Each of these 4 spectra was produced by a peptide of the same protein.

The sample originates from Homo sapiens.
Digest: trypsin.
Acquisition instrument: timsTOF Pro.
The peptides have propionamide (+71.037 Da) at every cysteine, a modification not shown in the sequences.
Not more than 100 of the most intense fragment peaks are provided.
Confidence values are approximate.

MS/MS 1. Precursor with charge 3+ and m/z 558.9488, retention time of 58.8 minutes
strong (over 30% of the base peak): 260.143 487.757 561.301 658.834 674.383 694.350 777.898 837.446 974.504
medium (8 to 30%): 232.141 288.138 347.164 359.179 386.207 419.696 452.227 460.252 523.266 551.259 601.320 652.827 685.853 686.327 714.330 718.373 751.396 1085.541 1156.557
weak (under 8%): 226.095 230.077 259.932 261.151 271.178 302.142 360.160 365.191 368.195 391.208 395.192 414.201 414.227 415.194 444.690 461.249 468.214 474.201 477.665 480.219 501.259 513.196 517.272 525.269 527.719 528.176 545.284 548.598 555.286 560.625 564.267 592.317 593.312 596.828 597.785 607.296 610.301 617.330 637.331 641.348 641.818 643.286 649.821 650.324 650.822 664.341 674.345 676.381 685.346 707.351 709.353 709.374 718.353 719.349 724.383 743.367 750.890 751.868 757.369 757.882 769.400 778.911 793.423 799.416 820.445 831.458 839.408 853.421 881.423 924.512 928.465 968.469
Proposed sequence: CLAN[Deamidated]GGIHYITLDGR
Match confidence: almost certain
Assignments: 230.077 int N[Deamidated]GG, 232.141 y2, 260.143 a2, 288.138 b2, 347.164 y3, 359.179 b3, 365.191 int GGIH, 419.696 b8(2+), 460.252 y4, 474.201 b4, 487.757 y8(2+), 561.301 y5, 592.317 y11-18(2+), 601.320 y11(2+), 649.821 y12-18(2+), 650.324 y12-17(2+), 650.822 y12-17(2+) M+1, 658.834 y12(2+), 674.383 y6, 685.346 y13-18(2+), 694.350 y13(2+), 750.890 y14(2+), 751.396 y14(2+) M+1, 837.446 y7, 974.504 y8

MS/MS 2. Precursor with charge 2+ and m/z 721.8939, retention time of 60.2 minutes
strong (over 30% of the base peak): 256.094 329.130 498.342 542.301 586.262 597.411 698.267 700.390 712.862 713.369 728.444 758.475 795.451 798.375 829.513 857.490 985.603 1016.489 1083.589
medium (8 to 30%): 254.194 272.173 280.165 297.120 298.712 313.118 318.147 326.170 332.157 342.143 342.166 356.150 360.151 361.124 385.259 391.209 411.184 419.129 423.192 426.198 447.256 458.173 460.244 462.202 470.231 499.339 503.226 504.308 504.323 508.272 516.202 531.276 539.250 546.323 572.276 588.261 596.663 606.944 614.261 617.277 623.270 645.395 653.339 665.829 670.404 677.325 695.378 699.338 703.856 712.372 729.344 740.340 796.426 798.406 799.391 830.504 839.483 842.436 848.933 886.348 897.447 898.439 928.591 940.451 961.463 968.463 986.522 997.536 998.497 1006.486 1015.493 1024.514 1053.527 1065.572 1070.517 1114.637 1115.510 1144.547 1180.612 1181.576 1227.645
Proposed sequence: PGCEGVALVVAQTK
Match confidence: almost certain
Assignments: 329.130 b3, 447.256 y4, 458.173 b4, 546.323 y5, 586.262 a6, 614.261 b6, 645.395 y6, 713.369 p-17(2+), 758.475 y7, 798.375 b8, 829.513 y8, 897.447 b9, 928.591 y9, 985.603 y10, 1114.637 y11

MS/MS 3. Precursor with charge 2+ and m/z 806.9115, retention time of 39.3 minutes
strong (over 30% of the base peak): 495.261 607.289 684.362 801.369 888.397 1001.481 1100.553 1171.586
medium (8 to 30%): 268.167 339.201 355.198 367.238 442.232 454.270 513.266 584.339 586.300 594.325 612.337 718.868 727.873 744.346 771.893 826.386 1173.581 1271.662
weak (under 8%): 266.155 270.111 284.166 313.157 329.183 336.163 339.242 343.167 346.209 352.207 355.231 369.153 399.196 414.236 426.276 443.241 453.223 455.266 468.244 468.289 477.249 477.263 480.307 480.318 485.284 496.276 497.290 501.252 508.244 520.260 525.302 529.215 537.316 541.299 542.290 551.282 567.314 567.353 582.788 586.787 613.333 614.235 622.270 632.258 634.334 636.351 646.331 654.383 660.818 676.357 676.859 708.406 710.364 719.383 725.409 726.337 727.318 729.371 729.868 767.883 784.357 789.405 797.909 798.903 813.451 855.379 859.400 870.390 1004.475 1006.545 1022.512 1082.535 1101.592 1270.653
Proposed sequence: ASSPVAVLSGHSCAQK
Match confidence: almost certain
Assignments: 268.167 int PVA, 329.183 y3-17, 343.167 b4, 346.209 y3, 355.198 int SPVA, 367.238 int PVAV, 369.153 int SGHS, 414.236 a5, 442.232 b5, 480.318 int PVAVL, 495.261 b6-18, 501.252 y9(2+), 513.266 b6, 520.260 y4, 567.353 int PVAVLS, 584.339 a7, 586.300 y11(2+), 594.325 b7-18, 607.289 y5, 612.337 b7, 660.818 b14-18(2+), 684.362 y13(2+), 718.868 y14-18(2+), 725.409 b8, 726.337 y6-18, 727.318 y6-17, 727.873 y14(2+), 744.346 y6, 797.909 p-18(2+), 801.369 y7, 870.390 y8-18, 888.397 y8, 1001.481 y9, 1006.545 b11, 1082.535 y10-18, 1100.553 y10, 1171.586 y11, 1270.653 y12, 1271.662 y12 M+1

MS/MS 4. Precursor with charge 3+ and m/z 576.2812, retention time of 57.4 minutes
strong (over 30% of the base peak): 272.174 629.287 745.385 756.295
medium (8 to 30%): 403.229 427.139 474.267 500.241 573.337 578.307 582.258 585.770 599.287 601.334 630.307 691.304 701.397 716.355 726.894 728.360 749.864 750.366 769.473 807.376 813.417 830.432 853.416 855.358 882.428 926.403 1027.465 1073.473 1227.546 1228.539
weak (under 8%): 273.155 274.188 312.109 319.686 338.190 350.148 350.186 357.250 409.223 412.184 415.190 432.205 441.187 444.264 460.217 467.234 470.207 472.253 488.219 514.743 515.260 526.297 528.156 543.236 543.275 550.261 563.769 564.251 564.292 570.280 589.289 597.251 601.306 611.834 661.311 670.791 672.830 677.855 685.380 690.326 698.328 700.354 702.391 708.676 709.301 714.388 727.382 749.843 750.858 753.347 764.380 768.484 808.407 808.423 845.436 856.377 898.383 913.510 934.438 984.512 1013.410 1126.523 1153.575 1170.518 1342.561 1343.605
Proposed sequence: LDGPFAVCHDTLDPR
Match confidence: almost certain
Assignments: 272.174 y2, 427.139 int CHD, 500.241 y13(3+), 563.769 y9(2+), 570.280 p-18(3+), 599.287 y10(2+), 601.306 b6, 601.334 y5, 672.830 y11(2+), 700.354 b7, 716.355 y6, 749.864 y13(2+), 750.366 y13(2+) M+1, 807.376 y14(2+), 853.416 y7, 1027.465 y8, 1126.523 y9, 1227.546 b11, 1228.539 b11 M+1

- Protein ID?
  IgGFc-binding protein (FCGBP, Q9Y6R7).